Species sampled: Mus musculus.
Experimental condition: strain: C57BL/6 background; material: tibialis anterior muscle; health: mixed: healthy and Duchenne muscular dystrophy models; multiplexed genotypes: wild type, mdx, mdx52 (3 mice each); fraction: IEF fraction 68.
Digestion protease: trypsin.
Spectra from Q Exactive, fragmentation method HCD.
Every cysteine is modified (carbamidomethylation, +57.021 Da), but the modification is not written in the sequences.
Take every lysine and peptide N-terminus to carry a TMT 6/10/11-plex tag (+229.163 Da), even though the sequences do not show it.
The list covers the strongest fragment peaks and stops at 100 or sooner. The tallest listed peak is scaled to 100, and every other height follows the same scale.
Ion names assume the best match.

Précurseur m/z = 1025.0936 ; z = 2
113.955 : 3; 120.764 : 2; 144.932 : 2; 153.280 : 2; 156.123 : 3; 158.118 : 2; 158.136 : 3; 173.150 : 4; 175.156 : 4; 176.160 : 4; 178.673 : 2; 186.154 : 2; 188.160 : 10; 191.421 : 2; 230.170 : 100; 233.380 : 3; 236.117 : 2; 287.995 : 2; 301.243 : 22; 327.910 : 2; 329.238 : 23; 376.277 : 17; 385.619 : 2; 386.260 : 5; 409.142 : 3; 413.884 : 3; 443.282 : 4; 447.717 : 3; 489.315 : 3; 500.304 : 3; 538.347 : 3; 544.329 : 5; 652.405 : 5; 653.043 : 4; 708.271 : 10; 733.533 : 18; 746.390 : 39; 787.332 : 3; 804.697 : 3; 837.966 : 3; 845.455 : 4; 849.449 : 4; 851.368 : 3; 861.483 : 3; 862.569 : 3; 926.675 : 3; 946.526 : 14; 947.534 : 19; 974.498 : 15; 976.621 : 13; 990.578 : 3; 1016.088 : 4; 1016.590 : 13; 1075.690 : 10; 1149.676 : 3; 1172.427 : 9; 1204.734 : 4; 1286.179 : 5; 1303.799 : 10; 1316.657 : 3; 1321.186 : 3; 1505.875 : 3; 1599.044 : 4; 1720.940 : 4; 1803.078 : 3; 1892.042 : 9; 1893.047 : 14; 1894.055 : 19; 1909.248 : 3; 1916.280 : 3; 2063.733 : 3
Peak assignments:
376.277 → y1+ +K
733.533 → y2+ +K
862.569 → y3+ +E
976.621 → y4+ +N
1075.690 → y5+ +V
1204.734 → y6+ +E
1303.799 → y7+ +V
652.405 → y7++
1505.875 → y9+ +SD
1720.940 → y12+ +GGT
329.238 → b1+ +V
386.260 → b2+ +G
443.282 → b3+ +G
544.329 → b4+ +T
746.390 → b6+ +SD
845.455 → b7+ +V
974.498 → b8+ +E
1316.657 → b11+ +VNE
301.243 → a1+
1016.088 → p-H2O++
1016.590 → p-NH3++
230.170 → cleaved tag
Peptide: VGGTSDVEVNEKK
Confidence: 0.99
Theoretical neutral mass: 2048.1722 Da
Cleavages seen: 11 of 12
Protein match: 60 kDa heat shock protein, mitochondrial (Hspd1, P63038)
Measured neutral mass: 2048.173 Da
Order taken from the database: S5-D6